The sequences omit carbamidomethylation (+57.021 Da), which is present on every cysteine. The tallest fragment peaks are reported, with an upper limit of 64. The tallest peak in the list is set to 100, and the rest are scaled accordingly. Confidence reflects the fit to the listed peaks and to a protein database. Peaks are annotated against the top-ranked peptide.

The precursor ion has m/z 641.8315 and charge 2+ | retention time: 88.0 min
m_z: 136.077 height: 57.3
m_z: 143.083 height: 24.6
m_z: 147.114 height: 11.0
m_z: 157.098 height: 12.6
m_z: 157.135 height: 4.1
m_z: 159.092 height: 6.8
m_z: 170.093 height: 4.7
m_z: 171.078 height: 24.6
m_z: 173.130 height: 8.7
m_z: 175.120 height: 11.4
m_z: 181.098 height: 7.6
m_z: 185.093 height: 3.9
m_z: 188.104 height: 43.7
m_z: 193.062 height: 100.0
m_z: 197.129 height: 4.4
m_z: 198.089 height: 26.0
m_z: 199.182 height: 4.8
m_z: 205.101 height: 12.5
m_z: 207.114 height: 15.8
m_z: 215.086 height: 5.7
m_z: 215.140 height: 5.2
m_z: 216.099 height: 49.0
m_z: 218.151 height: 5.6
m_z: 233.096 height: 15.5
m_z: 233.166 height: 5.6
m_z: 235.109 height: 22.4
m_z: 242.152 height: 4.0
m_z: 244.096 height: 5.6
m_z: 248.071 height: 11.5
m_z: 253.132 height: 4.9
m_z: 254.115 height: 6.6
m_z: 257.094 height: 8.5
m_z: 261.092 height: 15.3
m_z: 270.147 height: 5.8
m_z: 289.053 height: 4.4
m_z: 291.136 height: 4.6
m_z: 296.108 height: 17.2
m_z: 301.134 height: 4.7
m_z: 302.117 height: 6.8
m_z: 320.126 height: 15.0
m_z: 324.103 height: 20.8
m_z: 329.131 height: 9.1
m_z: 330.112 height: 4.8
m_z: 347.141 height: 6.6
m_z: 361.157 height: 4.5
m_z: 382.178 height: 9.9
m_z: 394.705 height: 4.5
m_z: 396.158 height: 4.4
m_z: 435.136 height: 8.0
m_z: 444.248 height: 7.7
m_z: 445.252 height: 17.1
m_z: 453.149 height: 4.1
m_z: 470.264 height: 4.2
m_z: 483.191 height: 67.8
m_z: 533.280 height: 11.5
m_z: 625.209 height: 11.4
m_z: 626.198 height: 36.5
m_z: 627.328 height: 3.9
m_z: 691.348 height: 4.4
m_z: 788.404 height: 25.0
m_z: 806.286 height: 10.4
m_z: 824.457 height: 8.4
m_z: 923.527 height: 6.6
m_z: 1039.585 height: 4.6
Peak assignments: 147.114 (y1) | 533.280 (y5) | 691.348 (y7) | 788.404 (y8) | 394.705 (y8^2+) | 235.109 (b2) | 382.178 (b3) | 207.114 (a2) | 136.077 (imm. Y)
ID: AYFLPSAPASMK
Confidence in the match: very strong
Modified residues: none
Molecular formula: C60H91N13O16S
Precursor error: +4.4 ppm
Intensity explained: 18%
Bonds covered: 6 of 11
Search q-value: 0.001
Order not fixed by the main ion series: A1-Y2, S6-A7, P8-M11

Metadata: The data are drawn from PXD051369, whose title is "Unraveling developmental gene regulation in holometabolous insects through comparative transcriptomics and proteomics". The sample derives from Bombyx mori. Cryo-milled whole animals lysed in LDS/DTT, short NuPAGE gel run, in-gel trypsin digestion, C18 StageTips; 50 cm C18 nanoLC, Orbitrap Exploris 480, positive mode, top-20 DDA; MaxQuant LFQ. Conditions of this sample: material: whole animal; time: egg, freshly laid (white); stage: egg. The digestion used trypsin. Instrument = Orbitrap Exploris 480; fragmentation = HCD.